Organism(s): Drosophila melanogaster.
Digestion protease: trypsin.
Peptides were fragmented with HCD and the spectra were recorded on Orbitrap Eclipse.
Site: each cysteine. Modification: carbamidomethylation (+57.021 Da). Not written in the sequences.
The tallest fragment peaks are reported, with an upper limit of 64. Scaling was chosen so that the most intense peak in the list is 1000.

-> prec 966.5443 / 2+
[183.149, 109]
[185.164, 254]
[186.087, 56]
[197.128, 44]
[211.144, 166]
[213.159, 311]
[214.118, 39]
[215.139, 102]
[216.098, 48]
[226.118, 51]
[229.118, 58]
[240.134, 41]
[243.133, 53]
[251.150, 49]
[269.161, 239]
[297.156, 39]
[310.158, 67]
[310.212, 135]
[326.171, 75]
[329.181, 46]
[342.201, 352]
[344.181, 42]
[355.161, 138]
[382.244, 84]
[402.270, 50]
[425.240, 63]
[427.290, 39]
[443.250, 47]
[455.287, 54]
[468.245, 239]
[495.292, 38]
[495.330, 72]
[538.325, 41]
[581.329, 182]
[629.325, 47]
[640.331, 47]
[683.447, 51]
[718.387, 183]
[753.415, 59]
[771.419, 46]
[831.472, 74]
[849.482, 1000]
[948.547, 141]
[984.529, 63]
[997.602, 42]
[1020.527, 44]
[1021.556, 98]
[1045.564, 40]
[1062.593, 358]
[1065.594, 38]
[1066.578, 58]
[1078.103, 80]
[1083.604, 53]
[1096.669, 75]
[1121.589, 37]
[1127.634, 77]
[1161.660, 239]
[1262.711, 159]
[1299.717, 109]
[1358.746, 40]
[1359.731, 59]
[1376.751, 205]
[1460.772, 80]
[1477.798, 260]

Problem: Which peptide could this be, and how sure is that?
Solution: LVELTNTVNVPQEIIHL (prob. 0.99)

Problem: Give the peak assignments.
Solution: 269.161 y2, 382.244 y3, 495.330 y4, 849.482 y7, 948.547 y8, 1062.593 y9, 1161.660 y10, 581.329 y10 2+, 1262.711 y11, 1376.751 y12, 1477.798 y13, 213.159 b2, 342.201 b3, 455.287 b4, 771.419 b7, 984.529 b9, 1083.604 b10, 251.150 y2-H2O, 831.472 y7-H2O, 1045.564 y9-NH3, 1358.746 y12-H2O, 1359.731 y12-NH3, 1460.772 y13-NH3, 538.325 b5-H2O, 753.415 b7-H2O, 1065.594 b10-H2O, 1066.578 b10-NH3, 185.164 a2, 427.290 a4, 197.128 VP internal, 214.118 VN internal, 215.139 LT internal, 216.098 TN internal, 226.118 PQ internal, 229.118 VE internal, 243.133 EL internal, 326.171 ELT-H2O internal, 329.181 LTN internal, 344.181 ELT internal, 355.161 PQE internal, 443.250 VELT internal, 468.245 PQEI internal, 718.387 PQEIIH internal

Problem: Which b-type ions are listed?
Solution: b2, b3, b4, b7, b9 and b10.

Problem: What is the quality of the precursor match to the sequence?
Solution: m/z calculated: 966.5437. Resulting error: +0.7 ppm.

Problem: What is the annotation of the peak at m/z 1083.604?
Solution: At m/z 1083.604: b10, corresponding to the first 10 residues (LVELTNTVNV), charge 1+.